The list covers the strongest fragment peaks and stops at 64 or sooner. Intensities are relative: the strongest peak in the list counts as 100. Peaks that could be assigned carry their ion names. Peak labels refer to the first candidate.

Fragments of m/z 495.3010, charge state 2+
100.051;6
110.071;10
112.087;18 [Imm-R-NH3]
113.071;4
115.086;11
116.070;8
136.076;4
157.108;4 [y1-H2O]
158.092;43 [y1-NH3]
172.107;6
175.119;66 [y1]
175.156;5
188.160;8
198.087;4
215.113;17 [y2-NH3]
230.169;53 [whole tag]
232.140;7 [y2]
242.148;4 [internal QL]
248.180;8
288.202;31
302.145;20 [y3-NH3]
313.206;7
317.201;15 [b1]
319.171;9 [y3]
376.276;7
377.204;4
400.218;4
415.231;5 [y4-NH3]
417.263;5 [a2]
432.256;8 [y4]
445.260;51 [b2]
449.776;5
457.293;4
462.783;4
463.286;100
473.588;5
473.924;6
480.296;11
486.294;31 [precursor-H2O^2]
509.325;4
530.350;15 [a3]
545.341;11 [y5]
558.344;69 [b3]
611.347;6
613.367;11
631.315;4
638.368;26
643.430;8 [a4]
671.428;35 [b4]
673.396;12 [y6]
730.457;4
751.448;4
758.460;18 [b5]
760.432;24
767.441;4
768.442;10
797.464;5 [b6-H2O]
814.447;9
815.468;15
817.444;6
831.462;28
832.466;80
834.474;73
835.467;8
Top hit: [TMT6plex]-SQLLSGR
ID confidence: 0.99
Elemental formula: C39[13C]4H77N12[15N]O13; Mass error: +0.6 ppm; Explained intensity: 48%; Cleavages seen: 6 of 6; Stretches of unproven order: none

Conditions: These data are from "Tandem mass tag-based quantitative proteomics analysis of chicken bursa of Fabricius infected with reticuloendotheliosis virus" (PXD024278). Source organism: Gallus gallus. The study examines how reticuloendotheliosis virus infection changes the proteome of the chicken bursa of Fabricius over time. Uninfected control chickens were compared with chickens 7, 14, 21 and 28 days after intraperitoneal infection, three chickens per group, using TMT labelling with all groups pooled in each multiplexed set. Sample conditions: strain: specific-pathogen-free chicken; material: bursa of Fabricius; fraction: 5. Peptides were produced with trypsin as the protease. Spectra from Q Exactive Plus, fragmentation method HCD.